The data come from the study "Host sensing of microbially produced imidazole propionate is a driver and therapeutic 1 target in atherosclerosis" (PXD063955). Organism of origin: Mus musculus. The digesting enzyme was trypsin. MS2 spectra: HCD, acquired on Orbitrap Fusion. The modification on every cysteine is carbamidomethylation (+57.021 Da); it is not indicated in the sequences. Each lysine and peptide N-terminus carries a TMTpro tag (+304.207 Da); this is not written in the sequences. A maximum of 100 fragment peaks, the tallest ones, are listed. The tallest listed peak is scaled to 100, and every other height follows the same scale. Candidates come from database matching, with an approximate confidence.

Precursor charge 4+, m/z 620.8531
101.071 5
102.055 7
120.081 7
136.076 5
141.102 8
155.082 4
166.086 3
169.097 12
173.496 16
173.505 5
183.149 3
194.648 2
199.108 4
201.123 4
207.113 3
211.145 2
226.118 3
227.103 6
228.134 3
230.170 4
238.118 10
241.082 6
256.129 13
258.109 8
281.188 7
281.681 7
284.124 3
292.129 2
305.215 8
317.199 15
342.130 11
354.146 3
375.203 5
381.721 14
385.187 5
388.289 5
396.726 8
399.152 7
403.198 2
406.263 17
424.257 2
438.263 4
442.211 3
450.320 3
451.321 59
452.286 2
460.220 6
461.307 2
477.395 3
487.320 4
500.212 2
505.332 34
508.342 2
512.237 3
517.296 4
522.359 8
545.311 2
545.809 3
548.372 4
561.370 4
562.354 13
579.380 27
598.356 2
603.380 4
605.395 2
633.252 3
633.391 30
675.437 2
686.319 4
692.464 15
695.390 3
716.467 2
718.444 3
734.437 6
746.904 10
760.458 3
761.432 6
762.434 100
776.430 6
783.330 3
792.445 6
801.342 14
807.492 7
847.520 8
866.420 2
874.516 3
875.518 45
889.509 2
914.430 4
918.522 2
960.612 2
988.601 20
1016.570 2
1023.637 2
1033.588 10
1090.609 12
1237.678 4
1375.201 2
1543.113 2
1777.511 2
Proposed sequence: TVQELLPASFGPEDLQK [near certain]
Mods: only the fixed ones; Molecular formula: C100[13C]14H184N22[15N]4O34; Calculated monoisotopic mass: 2479.3819 Da; Precursor error: +0.5 ppm; Matched intensity: 71%; Protein match: Cytidine deaminase (Cda, P56389); Order taken from the database: P7-S9, P12-E13
Assigned peaks: {"y1": 451.321, "y2": 579.380, "y3": 692.464, "y4": 807.492, "y6": 1033.588, "y6++": 517.296, "y7": 1090.609, "y7++": 545.809, "y8": 1237.678, "y11++": 746.904, "b1": 406.263, "b2": 505.332, "b3": 633.391, "b4": 762.434, "b5": 875.518, "b6": 988.601, "y2-H2O": 561.370, "y2-NH3": 562.354, "y2-NH3++": 281.681, "y3-NH3": 675.437, "y5-H2O": 918.522, "y6-NH3": 1016.570, "b2-H2O": 487.320, "a3": 605.395, "a4": 734.437, "a5": 847.520, "a6": 960.612, "internal PA-CO": 141.102, "internal GP": 155.082, "internal PA": 169.097, "internal LP-CO": 183.149, "internal PE-CO": 199.108, "internal LP": 211.145, "internal PE": 227.103, "internal VQ": 228.134, "internal PAS-H2O": 238.118, "internal PAS": 256.129, "internal QE": 258.109, "internal GPE": 284.124, "internal SFG": 292.129, "internal PED": 342.130, "internal GPED": 399.152, "internal PASF": 403.198, "internal PASFG": 460.220, "immonium Q": 101.071, "immonium E": 102.055, "immonium F": 120.081, "whole tag": 305.215}